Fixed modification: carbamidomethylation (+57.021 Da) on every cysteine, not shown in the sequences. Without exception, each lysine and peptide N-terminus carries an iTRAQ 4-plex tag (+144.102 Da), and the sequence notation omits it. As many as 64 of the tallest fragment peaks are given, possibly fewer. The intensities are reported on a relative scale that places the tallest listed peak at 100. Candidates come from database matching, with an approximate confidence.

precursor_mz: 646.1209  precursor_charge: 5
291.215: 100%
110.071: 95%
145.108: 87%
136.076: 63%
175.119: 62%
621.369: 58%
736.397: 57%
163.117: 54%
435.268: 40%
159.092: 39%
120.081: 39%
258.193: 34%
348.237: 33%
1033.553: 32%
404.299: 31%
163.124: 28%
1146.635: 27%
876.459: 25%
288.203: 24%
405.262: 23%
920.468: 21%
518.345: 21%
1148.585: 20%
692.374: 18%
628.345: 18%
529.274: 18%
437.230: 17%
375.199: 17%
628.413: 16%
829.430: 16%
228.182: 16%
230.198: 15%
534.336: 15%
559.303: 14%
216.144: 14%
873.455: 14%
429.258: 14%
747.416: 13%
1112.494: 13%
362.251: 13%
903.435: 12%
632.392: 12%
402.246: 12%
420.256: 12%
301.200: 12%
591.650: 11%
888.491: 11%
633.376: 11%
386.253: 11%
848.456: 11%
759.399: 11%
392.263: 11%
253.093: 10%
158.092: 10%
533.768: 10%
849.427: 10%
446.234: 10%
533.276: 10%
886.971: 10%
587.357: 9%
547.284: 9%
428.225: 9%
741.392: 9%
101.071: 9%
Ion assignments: 175.119 -> y1 +R, 375.199 -> y3 +AE, 1112.494 -> y9, 258.193 -> b1 +L, 587.357 -> b4 +SLE, 759.399 -> b6 +GD, 158.092 -> y1-NH3, 741.392 -> b6-H2O, 533.768 -> b9-H2O++, 230.198 -> a1, 632.392 -> internal VKPY, 110.071 -> Imm-H, 120.081 -> Imm-F, 136.076 -> Imm-Y, 145.108 -> whole tag
First choice: LSLEGDHSTPPSAYGSVKPYTNFDAER
Estimated probability: 0.60
Measured neutral mass: 3225.568 Da

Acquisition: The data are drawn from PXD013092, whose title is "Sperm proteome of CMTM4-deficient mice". The sample derives from Mus musculus. Conditions of this sample: material: sperm; itraq mix: Cmtm4 knockout and wild type. The enzyme used for digestion was trypsin. Acquisition instrument: Q Exactive.